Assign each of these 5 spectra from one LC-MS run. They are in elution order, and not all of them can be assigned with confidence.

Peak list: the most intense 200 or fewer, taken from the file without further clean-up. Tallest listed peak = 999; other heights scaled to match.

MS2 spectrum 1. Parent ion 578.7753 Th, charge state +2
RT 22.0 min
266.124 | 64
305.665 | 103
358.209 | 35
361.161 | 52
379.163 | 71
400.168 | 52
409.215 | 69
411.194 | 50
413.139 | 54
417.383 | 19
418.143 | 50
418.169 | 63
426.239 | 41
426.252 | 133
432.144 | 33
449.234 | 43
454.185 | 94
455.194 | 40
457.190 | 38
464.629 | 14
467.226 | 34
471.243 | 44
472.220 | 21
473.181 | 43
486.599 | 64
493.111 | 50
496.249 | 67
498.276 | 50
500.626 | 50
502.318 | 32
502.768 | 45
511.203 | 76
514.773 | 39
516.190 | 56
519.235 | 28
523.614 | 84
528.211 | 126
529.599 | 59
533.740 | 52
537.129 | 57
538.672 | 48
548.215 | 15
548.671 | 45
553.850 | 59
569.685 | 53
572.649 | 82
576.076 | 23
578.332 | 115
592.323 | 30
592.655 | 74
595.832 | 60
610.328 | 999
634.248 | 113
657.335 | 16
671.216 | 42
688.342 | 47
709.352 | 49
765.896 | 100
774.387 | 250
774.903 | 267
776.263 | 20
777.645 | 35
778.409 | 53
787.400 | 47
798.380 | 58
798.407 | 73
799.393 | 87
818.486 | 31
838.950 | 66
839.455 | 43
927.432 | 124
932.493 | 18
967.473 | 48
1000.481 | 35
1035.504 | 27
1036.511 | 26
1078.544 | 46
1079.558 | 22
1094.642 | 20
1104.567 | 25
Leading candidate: GTAEGMPSPPGR (fairly confident)
PTMs: none; Precursor neutral mass: 1155.536 Da
Peak assignments: y6^2+ at 305.665 | y4-17 at 409.215 | y4 at 426.252 | y5-17 at 496.249 | y6-18 at 592.323 | y6 at 610.328 | y8 at 798.380 | y9 at 927.432

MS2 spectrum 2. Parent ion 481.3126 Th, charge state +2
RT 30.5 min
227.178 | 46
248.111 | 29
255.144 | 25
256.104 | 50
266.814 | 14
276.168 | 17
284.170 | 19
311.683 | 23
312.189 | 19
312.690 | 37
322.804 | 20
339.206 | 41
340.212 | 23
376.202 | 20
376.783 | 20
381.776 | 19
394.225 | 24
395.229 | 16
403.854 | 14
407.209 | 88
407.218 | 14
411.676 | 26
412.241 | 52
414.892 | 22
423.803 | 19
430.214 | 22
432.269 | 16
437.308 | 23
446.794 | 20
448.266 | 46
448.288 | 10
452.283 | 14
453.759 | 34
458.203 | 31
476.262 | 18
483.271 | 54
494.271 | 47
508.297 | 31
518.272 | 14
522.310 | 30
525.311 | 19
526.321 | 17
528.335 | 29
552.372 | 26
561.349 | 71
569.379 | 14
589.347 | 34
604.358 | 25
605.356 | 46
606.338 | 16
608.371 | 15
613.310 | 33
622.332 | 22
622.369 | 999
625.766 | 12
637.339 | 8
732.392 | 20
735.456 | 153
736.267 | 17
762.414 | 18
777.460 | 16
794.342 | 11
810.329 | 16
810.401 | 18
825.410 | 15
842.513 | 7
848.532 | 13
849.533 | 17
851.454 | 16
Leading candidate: ILIPLQHK (confident)
PTMs: none; Precursor neutral mass: 960.611 Da
Peak assignments: b2 at 227.178 | y2 at 284.170 | y5^2+ at 311.683 | b4 at 437.308 | internal IPLQ at 452.283 | internal PLQH at 476.262 | y4-17 at 508.297 | y4 at 525.311 | y5 at 622.369 | y6 at 735.456 | y7 at 848.532

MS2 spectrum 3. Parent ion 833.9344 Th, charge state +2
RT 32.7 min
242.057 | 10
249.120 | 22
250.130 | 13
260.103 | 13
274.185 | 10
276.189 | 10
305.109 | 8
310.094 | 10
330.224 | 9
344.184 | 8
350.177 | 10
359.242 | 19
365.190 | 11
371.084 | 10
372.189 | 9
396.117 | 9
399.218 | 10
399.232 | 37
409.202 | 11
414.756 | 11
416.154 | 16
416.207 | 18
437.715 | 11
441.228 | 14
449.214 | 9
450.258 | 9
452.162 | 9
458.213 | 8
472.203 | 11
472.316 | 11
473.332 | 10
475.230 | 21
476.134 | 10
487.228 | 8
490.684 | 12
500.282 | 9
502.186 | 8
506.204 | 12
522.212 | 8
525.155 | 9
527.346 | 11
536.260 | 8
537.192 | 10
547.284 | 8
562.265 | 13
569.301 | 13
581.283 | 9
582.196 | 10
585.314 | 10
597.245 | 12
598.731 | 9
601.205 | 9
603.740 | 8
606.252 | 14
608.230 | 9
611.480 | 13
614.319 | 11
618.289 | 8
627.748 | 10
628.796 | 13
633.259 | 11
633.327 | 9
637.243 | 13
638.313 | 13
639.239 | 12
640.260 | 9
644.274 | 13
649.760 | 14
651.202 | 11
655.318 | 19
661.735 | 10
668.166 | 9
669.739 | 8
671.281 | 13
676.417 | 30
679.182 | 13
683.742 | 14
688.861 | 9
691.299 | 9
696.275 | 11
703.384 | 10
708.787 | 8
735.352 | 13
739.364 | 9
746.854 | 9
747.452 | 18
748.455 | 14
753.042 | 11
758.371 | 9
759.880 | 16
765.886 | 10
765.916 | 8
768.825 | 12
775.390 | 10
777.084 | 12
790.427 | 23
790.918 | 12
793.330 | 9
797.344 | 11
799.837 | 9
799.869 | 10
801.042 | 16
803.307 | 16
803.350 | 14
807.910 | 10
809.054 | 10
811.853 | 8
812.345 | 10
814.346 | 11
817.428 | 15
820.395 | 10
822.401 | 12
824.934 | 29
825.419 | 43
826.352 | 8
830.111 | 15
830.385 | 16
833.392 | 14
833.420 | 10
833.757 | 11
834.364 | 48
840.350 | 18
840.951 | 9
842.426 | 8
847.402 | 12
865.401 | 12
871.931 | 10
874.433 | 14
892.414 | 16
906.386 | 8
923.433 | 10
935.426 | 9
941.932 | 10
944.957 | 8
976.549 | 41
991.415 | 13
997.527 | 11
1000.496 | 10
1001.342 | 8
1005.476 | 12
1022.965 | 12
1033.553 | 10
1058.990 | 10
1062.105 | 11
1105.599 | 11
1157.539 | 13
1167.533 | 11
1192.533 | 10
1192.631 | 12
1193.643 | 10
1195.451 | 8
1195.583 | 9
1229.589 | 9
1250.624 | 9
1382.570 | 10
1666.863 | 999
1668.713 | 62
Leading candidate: SKGAMSETQAGFLIAR (fairly confident)
PTMs: none; Precursor neutral mass: 1665.854 Da
Peak assignments: y3 at 359.242 | b5-17 at 458.213 | y4 at 472.316 | b5 at 475.230 | b10-18^2+ at 487.228 | b6 at 562.265 | y6 at 676.417 | y13-18^2+ at 688.861 | b7 at 691.299 | y7 at 747.452 | y7 13C at 748.455 | y15^2+ at 790.427 | p-18^2+ at 824.934 | p-17^2+ at 825.419 | y9 at 976.549 | y10 at 1105.599 | y11 at 1192.631 | y11 13C at 1193.643 | p at 1666.863

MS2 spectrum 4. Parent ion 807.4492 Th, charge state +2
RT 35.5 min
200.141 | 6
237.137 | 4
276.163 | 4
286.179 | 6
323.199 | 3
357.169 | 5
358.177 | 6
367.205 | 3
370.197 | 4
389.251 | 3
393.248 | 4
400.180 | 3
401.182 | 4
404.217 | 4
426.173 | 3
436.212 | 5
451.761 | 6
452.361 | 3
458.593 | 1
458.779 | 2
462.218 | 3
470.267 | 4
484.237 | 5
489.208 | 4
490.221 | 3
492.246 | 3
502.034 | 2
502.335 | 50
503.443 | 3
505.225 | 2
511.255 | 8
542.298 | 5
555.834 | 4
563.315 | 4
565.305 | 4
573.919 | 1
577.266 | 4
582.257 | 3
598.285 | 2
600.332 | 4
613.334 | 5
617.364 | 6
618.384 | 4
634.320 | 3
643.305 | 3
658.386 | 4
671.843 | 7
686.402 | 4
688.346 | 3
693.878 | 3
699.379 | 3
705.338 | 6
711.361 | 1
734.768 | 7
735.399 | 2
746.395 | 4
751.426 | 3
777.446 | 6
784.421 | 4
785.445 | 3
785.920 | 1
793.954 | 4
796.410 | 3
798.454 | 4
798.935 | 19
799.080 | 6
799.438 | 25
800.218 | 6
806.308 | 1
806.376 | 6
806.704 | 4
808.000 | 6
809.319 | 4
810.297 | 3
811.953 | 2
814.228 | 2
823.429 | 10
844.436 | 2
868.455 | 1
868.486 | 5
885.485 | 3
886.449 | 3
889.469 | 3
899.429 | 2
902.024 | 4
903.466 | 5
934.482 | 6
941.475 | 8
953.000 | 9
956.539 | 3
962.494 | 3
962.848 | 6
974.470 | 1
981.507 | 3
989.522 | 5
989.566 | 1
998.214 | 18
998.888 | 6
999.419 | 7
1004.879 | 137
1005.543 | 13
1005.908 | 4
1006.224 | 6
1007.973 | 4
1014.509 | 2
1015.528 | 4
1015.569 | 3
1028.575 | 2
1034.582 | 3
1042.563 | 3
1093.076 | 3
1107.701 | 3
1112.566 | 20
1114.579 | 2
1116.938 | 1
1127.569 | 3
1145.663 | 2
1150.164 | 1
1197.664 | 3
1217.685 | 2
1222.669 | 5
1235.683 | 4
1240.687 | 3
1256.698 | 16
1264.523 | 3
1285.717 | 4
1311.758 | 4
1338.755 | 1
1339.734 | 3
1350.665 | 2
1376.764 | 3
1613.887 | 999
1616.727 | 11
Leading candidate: NIEIIEREDLITR (tentative)
Precursor neutral mass: 1612.884 Da
Peak assignments: a2 at 200.141 | y2 at 276.163 | y3 at 389.251 | y7^2+ at 451.761 | b4 at 470.267 | y4 at 502.335 | y5-17 at 600.332 | b10^2+ at 613.334 | y5 at 617.364 | y11^2+ at 693.878 | y6 at 746.395 | p-18^2+ at 798.454 | p-17^2+ at 798.935 | p-17^2+ 13C at 799.438 | b7 at 868.486 | y7-17 at 885.485 | y8-17 at 1014.509 | b9 at 1112.566 | y10-17 at 1240.687 | p at 1613.887

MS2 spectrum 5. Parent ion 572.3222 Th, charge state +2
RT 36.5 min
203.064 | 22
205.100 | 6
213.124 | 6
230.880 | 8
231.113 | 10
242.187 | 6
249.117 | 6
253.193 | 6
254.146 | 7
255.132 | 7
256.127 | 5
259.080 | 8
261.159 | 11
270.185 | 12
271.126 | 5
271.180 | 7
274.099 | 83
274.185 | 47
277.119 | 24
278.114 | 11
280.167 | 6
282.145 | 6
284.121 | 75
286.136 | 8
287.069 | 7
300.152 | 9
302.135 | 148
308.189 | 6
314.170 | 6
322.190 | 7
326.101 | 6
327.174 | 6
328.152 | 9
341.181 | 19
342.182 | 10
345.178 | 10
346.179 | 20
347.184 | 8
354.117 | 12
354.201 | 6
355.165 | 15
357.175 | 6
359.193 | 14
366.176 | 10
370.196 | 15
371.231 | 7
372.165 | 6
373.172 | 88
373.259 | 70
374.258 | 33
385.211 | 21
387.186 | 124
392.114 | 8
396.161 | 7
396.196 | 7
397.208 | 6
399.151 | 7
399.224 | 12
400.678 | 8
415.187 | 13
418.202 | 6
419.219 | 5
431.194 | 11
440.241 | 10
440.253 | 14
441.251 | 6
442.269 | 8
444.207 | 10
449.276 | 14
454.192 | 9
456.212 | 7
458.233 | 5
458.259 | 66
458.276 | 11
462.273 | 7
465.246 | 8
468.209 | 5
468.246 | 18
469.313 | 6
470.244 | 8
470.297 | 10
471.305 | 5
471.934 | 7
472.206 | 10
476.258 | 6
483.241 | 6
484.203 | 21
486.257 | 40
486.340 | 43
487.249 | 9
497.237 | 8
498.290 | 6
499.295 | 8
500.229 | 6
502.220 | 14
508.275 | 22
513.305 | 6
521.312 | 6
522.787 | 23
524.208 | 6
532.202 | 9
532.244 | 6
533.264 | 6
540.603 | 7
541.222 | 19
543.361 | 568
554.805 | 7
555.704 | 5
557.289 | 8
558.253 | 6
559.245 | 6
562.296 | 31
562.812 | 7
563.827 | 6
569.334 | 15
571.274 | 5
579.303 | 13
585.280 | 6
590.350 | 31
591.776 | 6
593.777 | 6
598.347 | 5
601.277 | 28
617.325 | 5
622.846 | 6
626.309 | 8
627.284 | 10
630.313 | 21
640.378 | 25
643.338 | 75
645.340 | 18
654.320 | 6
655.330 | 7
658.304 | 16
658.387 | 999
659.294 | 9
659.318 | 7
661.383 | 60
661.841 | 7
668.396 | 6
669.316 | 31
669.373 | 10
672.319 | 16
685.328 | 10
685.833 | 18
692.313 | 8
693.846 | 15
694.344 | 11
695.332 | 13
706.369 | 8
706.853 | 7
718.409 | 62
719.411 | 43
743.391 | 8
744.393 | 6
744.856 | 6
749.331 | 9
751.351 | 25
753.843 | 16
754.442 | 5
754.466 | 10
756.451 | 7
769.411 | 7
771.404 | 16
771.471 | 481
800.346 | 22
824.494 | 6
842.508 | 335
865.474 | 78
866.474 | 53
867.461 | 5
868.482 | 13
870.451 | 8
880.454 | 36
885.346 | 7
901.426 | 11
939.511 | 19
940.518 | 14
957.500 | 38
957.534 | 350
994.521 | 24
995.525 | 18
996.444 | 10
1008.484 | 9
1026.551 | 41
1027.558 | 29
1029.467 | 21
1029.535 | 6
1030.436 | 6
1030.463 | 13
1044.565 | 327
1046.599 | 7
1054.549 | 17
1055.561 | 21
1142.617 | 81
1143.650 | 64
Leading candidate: VSDALDGLVVR (confident)
PTMs: none; Precursor neutral mass: 1142.630 Da
Peak assignments: internal SD at 203.064 | y2 at 274.185 | b3-18 at 284.121 | b3 at 302.135 | a4 at 345.178 | b4-18 at 355.165 | internal ALDG at 357.175 | b4 at 373.172 | y3 at 373.259 | internal DGLV at 385.211 | internal SDAL at 387.186 | internal LDGL at 399.224 | a5 at 458.259 | b5-18 at 468.246 | y4-17 at 469.313 | b5 at 486.257 | y4 at 486.340 | y10^2+ at 522.787 | y5 at 543.361 | b6 at 601.277 | a7 at 630.313 | y6-18 at 640.378 | b7 at 658.304 | y6 at 658.387 | y7-17 at 754.442 | y7 at 771.471 | y8-18 at 824.494 | y8 at 842.508 | b9 at 870.451 | y9 at 957.534 | y10-18 at 1026.551 | y10-18 13C at 1027.558 | y10 at 1044.565
Probably co-isolated: FEFGAAALTSK (2+, m/z 571.30): b2 at 277.119 | y6 at 590.350 | y7 at 661.383 | y8 at 718.409 | y9 at 865.474 | y10 at 994.521

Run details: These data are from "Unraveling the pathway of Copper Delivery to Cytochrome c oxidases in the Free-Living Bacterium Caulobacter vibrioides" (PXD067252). The analysed material came from Caulobacter vibrioides NA1000. Sample details: strain: NA1000; material: whole cells. The sample was digested using trypsin. Spectrometer: timsTOF Pro.